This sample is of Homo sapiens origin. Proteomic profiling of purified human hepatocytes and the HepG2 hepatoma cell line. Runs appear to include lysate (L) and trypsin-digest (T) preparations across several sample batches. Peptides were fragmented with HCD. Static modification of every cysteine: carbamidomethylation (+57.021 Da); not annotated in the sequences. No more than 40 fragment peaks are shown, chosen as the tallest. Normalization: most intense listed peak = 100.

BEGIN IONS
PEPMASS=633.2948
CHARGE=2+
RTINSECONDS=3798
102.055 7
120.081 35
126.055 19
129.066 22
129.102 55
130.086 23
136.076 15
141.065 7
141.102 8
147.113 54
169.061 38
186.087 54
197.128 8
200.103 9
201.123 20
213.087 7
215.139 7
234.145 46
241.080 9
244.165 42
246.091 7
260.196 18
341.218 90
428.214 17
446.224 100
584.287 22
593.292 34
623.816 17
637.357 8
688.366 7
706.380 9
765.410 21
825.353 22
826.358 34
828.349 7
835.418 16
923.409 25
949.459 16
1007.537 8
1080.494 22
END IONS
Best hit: GQMNELFPDSK
Estimated probability: 0.99
Modified residues: none
Precursor error: -0.6 ppm
Share of listed intensity explained: 55%
Bonds covered: 8 of 10
Species: Homo sapiens
Neutral mass: 1264.575 Da
Order taken from the database: G1-Q2, P8-D9
Interpreted peaks: 147.113 y(1) | 234.145 y(2) | 446.224 y(4) | 593.292 y(5) | 706.380 y(6) | 835.418 y(7) | 949.459 y(8) | 1080.494 y(9) | 186.087 b(2) | 129.102 y(1)-H2O | 130.086 y(1)-NH3 | 428.214 y(4)-H2O | 688.366 y(6)-H2O | 169.061 b(2)-NH3 | 213.087 internal PD | 246.091 internal MN | 102.055 E immonium | 120.081 F immonium